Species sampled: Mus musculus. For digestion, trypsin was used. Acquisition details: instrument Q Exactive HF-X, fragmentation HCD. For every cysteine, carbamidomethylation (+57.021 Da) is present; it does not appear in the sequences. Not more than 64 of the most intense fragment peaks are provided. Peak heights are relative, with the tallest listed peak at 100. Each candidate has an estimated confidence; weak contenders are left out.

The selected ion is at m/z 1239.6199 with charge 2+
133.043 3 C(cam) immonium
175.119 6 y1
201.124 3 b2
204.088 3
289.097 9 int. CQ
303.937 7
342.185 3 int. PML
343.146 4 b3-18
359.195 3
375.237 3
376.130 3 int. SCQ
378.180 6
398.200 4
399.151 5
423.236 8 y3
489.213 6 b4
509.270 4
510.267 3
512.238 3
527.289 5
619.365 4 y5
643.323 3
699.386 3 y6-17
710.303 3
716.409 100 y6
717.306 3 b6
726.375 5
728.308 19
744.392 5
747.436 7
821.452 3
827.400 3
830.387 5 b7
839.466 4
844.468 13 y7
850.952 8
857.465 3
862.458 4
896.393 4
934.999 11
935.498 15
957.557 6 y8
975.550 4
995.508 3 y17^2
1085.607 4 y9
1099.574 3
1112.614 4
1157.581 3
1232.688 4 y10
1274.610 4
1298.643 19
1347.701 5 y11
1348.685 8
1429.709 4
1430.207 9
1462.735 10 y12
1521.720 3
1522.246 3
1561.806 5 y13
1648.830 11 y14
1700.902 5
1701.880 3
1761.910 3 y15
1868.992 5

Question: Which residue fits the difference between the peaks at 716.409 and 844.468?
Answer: The distance between the peaks is 128.059, which fits the residue mass of glutamine (Q), 128.059.

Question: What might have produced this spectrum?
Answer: LSCQPMLSVDDFQLQPPVTFR [strong]
Another precursor seems to contribute: GSITSVQAIYVPADDLTDPAPATTFAHLDATTVLSR (3+, m/z 1238.97): b4 (359.195), y3 (375.237), b8 (744.392), y7 (747.436), y8 (862.458), y9 (975.550), y10 (1112.614), y16 (1700.902), y18 (1868.992)